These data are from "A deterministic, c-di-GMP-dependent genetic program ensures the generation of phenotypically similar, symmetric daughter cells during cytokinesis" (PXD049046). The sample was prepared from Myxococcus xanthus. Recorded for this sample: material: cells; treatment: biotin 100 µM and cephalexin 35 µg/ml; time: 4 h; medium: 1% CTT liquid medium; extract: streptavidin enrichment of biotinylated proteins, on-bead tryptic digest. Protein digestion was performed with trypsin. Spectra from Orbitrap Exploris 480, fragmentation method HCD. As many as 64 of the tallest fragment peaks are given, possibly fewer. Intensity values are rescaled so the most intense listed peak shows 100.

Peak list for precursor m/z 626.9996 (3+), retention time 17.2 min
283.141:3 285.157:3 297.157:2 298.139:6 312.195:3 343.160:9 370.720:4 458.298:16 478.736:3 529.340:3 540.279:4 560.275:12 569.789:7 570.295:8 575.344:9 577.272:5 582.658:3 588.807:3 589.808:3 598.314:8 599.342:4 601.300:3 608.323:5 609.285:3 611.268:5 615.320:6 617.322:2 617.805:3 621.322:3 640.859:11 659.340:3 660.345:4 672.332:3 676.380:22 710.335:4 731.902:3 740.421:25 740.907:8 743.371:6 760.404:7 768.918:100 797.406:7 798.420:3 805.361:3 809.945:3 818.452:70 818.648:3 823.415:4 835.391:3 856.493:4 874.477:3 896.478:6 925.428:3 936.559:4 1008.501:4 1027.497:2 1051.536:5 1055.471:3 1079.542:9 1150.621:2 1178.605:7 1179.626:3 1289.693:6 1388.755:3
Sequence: DQVGQAMGRPVPNAPITK 99%
Chemical formula: C80H135N25O25S; Theoretical neutral mass: 1877.9782 Da; Error: -0.6 ppm; Bonds covered: 9 of 17; From protein: Phosphotransferase (HNV28_11490, A0A7Y4MQX5); Measured neutral mass: 1877.977 Da; Order not fixed by the main ion series: D1-Q2, G4-Q5, G8-R9, P10-V11, P12-N13, P15-K18
Fragment assignments:
283.141 int PNA
285.157 int QVG
312.195 int PIT
343.160 b3
370.720 y7++
458.298 y4
529.340 y5
570.295 b11++
575.344 y11++
621.322 prec-NH3+++
640.859 y12++
676.380 y13++
731.902 y14-NH3++
740.421 y7
760.404 y15-NH3++
768.918 y15++
809.945 y16-NH3++
818.452 y16++
925.428 b9-H2O
936.559 y9